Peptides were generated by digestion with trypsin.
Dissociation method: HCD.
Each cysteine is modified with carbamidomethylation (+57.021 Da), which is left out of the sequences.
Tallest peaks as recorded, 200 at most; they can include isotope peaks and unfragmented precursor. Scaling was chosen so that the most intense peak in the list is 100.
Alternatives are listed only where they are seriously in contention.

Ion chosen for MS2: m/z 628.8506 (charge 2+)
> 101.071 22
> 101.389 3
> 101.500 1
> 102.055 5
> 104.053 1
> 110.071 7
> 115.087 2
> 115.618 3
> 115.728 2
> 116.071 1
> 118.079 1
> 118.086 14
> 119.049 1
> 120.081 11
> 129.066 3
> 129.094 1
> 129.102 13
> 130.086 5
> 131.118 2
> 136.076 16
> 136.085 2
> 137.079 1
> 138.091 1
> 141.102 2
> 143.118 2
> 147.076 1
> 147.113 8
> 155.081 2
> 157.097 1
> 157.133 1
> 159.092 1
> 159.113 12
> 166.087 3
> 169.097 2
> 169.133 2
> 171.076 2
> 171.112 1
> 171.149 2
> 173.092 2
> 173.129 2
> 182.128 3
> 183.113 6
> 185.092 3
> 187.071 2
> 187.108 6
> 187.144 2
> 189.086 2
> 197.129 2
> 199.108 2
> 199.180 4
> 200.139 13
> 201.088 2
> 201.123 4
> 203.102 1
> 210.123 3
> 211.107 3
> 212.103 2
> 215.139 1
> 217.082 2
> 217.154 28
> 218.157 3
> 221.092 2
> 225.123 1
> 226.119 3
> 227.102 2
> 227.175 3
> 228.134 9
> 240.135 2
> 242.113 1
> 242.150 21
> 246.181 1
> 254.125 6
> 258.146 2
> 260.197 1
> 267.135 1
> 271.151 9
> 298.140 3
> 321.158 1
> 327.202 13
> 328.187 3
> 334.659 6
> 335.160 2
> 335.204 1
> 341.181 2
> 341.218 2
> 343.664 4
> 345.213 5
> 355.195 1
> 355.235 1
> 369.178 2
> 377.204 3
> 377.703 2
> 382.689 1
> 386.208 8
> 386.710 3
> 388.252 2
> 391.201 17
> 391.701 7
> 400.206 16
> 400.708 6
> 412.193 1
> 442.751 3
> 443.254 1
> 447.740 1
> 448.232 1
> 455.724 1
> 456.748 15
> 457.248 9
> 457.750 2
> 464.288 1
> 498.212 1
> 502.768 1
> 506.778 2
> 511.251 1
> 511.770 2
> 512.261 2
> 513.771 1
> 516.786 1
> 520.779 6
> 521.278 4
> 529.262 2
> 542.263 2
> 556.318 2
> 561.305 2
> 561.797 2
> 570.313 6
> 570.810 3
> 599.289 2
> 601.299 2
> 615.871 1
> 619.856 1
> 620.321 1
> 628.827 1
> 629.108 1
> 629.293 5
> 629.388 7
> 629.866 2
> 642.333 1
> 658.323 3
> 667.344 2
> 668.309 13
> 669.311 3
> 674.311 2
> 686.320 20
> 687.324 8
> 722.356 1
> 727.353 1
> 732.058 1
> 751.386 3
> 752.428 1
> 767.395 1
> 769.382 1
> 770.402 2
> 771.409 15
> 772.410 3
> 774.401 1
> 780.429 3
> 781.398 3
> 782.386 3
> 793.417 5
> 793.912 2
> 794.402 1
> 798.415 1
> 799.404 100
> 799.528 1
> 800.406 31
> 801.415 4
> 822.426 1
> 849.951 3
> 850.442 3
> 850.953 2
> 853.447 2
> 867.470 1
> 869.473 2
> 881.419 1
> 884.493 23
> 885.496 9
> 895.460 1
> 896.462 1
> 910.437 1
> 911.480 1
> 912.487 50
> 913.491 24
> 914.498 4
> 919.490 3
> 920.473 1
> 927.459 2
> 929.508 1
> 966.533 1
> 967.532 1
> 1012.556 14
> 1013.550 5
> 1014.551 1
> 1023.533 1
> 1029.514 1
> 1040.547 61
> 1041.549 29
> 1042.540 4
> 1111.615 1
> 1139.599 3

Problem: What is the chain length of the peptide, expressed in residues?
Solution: A total of 12 residues.

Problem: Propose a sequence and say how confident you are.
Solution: NRPSSGSLIQVV (confidence 99%)

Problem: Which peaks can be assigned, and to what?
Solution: 118.086 y1, 217.154 y2, 345.213 y3, 271.151 b2, 542.263 b5, 599.289 b6, 686.320 b7, 343.664 b7^2+, 799.404 b8, 400.206 b8^2+, 912.487 b9, 456.748 b9^2+, 1040.547 b10, 520.779 b10^2+, 570.313 b11^2+, 327.202 y3-H2O, 328.187 y3-NH3, 254.125 b2-NH3, 668.309 b7-H2O, 334.659 b7-H2O^2+, 781.398 b8-H2O, 391.201 b8-H2O^2+, 895.460 b9-NH3, 447.740 b9-H2O^2+, 448.232 b9-NH3^2+, 511.770 b10-H2O^2+, 512.261 b10-NH3^2+, 561.305 b11-H2O^2+, 561.797 b11-NH3^2+, 658.323 a7, 771.409 a8, 884.493 a9, 1012.556 a10, 157.097 internal PS-CO, 173.129 internal SL-CO, 183.113 internal SL-H2O, 185.092 internal PS, 199.180 internal LI-CO, 200.139 internal QV-CO, 201.123 internal SL, 227.175 internal LI, 228.134 internal QV, 240.135 internal GSL-H2O, 242.150 internal IQ, 258.146 internal GSL, 341.218 internal IQV, 355.235 internal LIQ, 529.262 internal PSSGSL, 101.071 Imm-Q, 218.157 y2 isotope, 335.160 b7-H2O^2+ isotope, 391.701 b8-H2O^2+ isotope, 400.708 b8^2+ isotope, 457.248 b9^2+ isotope, 457.750 b9^2+ 2nd isotope, 521.278 b10^2+ isotope, 570.810 b11^2+ isotope, 669.311 b7-H2O isotope, 687.324 b7 isotope, 772.410 a8 isotope, 800.406 b8 isotope, 801.415 b8 2nd isotope, 885.496 a9 isotope, 896.462 b9-NH3 isotope, 913.491 b9 isotope, 914.498 b9 2nd isotope, 1041.549 b10 isotope

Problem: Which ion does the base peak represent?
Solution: It is b8 at m/z 799.404: the first 8 residues (NRPSSGSL), charge 1+.

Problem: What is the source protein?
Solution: Dihydropteridine reductase (QDPR, P09417), residues 220 to 231.